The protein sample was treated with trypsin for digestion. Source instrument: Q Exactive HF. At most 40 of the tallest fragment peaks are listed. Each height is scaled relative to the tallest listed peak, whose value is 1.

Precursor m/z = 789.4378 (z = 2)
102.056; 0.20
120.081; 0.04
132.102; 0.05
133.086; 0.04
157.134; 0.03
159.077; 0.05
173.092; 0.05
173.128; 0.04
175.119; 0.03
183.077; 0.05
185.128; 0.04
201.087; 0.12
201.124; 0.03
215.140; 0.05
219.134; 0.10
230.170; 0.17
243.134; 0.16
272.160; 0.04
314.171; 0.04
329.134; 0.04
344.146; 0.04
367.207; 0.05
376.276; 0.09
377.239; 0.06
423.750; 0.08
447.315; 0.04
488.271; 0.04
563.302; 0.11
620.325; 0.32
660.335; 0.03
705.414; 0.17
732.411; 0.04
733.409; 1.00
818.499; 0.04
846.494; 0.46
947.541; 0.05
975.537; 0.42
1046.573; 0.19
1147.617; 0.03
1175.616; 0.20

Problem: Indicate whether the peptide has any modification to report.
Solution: Yes, this peptide has a TMT 6/10/11-plex tag on the N-terminus.

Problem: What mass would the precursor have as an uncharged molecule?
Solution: It comes to 1576.861 Da, via (m/z − 1.00728) × 2.

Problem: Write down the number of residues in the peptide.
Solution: It has 13 residues.

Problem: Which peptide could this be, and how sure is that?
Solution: [TMT6plex]-FGEGLLEAELASL
P(correct): 99%

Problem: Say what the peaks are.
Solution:
* 733.409 = b5
* 846.494 = b6
* 975.537 = b7
* 620.325 = b4
* 102.056 = immonium E
* 1175.616 = b9
* 1046.573 = b8
* 705.414 = a5
* 230.170 = intact tag
* 243.134 = LE internal
* 201.087 = EA internal
* 563.302 = b3
* 219.134 = y2
* 377.239 = b1
* 132.102 = y1
* 173.092 = EA-CO internal
* 159.077 = AS internal
* 947.541 = a7
* 215.140 = LE-CO internal
* 183.077 = EA-H2O internal
* 272.160 = y3-H2O
* 818.499 = a6
* 120.081 = immonium F
* 314.171 = LEA internal
* 185.128 = LA internal
* 1147.617 = a9
* 157.134 = LA-CO internal
* 201.124 = y2-H2O